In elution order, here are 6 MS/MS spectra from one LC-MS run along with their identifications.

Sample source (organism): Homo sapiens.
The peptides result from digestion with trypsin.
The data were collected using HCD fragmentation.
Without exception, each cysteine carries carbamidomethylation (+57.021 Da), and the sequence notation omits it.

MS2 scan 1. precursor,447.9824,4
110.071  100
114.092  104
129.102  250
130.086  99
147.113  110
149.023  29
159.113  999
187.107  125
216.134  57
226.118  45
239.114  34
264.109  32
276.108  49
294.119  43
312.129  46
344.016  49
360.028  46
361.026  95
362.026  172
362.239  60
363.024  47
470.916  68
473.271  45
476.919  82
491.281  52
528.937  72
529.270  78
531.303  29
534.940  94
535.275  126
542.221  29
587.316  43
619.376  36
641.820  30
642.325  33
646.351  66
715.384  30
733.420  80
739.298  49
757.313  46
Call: SVSSHTESQINKESKK (prob. 0.99)
Fragment matches:
y1 147.113
y3 362.239
y4 491.281
y5 619.376
y6 733.420
y9++ 531.303
y11++ 646.351
y12+++ 476.919
y14+++ 534.940
b2 187.107
y1-H2O 129.102
y1-NH3 130.086
y4-H2O 473.271
a2 159.113
internal SK 216.134
internal HT 239.114
internal SSH-H2O 294.119
internal SSH 312.129
H immonium 110.071
y14+++ isotope 535.275

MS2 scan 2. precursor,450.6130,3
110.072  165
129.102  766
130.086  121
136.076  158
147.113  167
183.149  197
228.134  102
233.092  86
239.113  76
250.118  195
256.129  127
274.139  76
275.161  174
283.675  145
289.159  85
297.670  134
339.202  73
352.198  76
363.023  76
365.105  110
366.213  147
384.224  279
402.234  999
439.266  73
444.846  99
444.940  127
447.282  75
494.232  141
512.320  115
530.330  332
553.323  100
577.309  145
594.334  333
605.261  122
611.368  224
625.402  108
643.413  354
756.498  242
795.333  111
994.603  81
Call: KVQTHLIKPGTK (prob. 0.99)
Fragment matches:
y1 147.113
y4 402.234
y5 530.330
y6 643.413
y7 756.498
y8++ 447.282
y9 994.603
y11++ 611.368
b5 594.334
b5++ 297.670
y1-H2O 129.102
y1-NH3 130.086
y4-H2O 384.224
y5-H2O 512.320
y6-H2O 625.402
y10-NH3++ 553.323
b3-NH3 339.202
b4-H2O 439.266
b5-NH3 577.309
b5-NH3++ 289.159
precursor-NH3+++ 444.940
internal VQ 228.134
internal TH 239.113
internal PGT 256.129
internal THL 352.198
H immonium 110.072

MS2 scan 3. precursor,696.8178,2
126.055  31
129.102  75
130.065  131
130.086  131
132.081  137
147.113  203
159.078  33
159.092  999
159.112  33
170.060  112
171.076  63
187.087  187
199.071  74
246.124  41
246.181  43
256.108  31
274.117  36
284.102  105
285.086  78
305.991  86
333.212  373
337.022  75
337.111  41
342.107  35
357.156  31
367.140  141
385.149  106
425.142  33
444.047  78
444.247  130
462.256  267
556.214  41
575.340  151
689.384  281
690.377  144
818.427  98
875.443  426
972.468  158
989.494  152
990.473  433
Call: ESWN[+0.9840]GENIESVK (prob. 0.99)
Fragment matches:
y1 147.113
y2 246.181
y3 333.212
y4 462.256
y5 575.340
y6 689.384
y7 818.427
y8 875.443
y9 990.473
y1-H2O 129.102
y1-NH3 130.086
y4-H2O 444.247
y9-H2O 972.468
b2-H2O 199.071
b3-H2O 385.149
internal SW-CO 246.124
internal SW-H2O 256.108
internal SW 274.117
W immonium 159.092

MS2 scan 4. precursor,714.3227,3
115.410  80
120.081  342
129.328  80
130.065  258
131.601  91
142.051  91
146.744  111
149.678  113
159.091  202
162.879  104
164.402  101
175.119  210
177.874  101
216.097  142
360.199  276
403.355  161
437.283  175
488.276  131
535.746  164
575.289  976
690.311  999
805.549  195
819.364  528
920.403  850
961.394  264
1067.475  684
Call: NDKDSWSQLFTEDSQGQR (prob. 0.90)
Fragment matches:
y1 175.119
y3 360.199
y5 575.289
y6 690.311
y7 819.364
y8 920.403
y9 1067.475
b8 961.394
internal SQ 216.097
F immonium 120.081
W immonium 159.091

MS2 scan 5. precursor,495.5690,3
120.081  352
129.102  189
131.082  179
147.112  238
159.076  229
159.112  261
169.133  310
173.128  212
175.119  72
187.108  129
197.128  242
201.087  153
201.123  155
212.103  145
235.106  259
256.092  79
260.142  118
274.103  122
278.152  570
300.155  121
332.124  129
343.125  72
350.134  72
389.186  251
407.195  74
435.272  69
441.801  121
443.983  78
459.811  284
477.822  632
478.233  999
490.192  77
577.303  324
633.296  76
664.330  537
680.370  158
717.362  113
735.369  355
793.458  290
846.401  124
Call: ASDFSLEASVAEMK (prob. 0.99)
Fragment matches:
y1 147.112
y2 278.152
y3 407.195
y4 478.233
y5 577.303
y6 664.330
y7 735.369
b2 159.076
b3 274.103
y1-H2O 129.102
y2-H2O 260.142
y3-H2O 389.186
y7-H2O 717.362
y8-H2O 846.401
b3-H2O 256.092
b5-H2O 490.192
a2 131.082
internal SV-CO 159.112
internal SL-CO 173.128
internal SV 187.108
internal EA 201.087
internal SL 201.123
internal FS 235.106
internal VAE 300.155
internal AEM 332.124
internal SDF 350.134
F immonium 120.081

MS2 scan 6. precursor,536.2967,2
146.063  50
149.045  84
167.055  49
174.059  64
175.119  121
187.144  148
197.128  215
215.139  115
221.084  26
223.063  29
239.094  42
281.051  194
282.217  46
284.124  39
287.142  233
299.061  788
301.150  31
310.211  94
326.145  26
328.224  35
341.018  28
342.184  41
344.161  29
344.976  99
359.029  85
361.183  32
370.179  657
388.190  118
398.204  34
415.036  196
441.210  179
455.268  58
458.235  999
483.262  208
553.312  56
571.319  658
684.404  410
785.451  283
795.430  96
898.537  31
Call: [+42.0106]-MLTLLPGER (prob. 0.99)
Fragment matches:
y1 175.119
y3 361.183
y4 458.235
y5 571.319
y6 684.404
y7 785.451
y8 898.537
b1 174.059
b2 287.142
b3 388.190
y4-NH3 441.210
y5-H2O 553.312
b3-H2O 370.179
b4-H2O 483.262
a1 146.063
internal LT-CO 187.144
internal LT-H2O 197.128
internal LT 215.139
internal PGE 284.124
internal LTL-H2O 310.211
internal LTL 328.224